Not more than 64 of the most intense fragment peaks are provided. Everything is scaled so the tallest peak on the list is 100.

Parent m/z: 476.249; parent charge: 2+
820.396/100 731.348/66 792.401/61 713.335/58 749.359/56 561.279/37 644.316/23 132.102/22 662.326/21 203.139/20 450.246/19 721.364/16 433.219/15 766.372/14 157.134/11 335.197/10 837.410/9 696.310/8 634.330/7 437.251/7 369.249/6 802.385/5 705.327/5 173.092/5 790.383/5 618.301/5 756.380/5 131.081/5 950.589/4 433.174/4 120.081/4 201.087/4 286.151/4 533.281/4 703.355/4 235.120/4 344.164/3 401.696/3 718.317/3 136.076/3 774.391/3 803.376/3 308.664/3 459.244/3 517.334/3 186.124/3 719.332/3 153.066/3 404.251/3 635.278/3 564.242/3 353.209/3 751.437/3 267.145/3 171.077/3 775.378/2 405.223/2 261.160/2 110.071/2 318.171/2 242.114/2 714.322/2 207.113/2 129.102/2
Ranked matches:
- REFQTSAI	confident, 99%
PTMs: none; Formula: C41H66N12O14; Share of listed intensity explained: 65%; Bonds covered: 6 of 7; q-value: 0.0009; Organism: Homo sapiens; Observed mass: 950.483 Da
Annotated peaks:
| m/z | ion |
|---|---|
| 120.08 | Imm-F |
| 132.10 | y1 |
| 203.14 | y2 |
| 286.15 | b2 |
| 401.70 | b7-H2O(2+) |
| 405.22 | a3 |
| 433.22 | b3 |
| 533.28 | a4 |
| 561.28 | b4 |
| 634.33 | a5 |
| 644.32 | b5-H2O |
| 662.33 | b5 |
| 721.36 | a6 |
| 731.35 | b6-H2O |
| 749.36 | b6 |
| 792.40 | a7 |
| 802.39 | b7-H2O |
| 803.38 | b7-NH3 |
| 820.40 | b7 |

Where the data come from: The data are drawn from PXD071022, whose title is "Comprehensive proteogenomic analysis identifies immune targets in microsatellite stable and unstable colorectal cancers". The sample was sourced from Homo sapiens. Sample conditions: material: primary tumor tissue (large intestine); clinical group: colorectal adenocarcinoma; extract: HLA class I peptides (W6/32 immunoprecipitation). Measurement was carried out with no protease digestion. Instrument = Orbitrap Ascend.